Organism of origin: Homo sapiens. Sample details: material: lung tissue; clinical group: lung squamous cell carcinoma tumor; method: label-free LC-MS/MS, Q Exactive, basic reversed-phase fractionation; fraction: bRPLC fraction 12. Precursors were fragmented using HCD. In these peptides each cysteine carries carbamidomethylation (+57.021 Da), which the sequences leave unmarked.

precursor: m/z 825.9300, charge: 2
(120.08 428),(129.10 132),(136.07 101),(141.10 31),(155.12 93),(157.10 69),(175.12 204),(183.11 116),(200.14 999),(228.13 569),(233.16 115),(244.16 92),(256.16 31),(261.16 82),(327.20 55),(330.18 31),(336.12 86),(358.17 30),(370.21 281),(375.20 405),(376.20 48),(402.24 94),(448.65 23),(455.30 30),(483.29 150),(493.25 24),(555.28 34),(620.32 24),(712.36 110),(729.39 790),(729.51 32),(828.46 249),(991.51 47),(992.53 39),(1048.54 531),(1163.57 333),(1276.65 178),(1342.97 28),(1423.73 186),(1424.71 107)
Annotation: 120.08: immonium F, 136.07: immonium Y, 175.12: y1, 200.14: a2, 228.13: b2, 233.16: int(IF-28), 261.16: int(IF), 336.12: int(DGY), 358.17: b3-17, 375.20: b3, 402.24: y3, 555.28: int(PTENL), 712.36: y12^2, 729.39: y6, 828.46: y7, 991.51: y8, 1048.54: y9, 1163.57: y10, 1276.65: y11, 1423.73: y12
Proposed sequence: NIFLDGYVPTENLR
ID confidence: almost certain
Lower-ranked matches: none found
Share of listed intensity explained: 80%; Source protein: ATP-binding cassette sub-family E member 1 (ABCE1, P61221); Protein positions: 310-323; Precursor neutral mass: 1649.845 Da; Order not fixed by the main ion series: N1-I2, P9-E11, N12-L13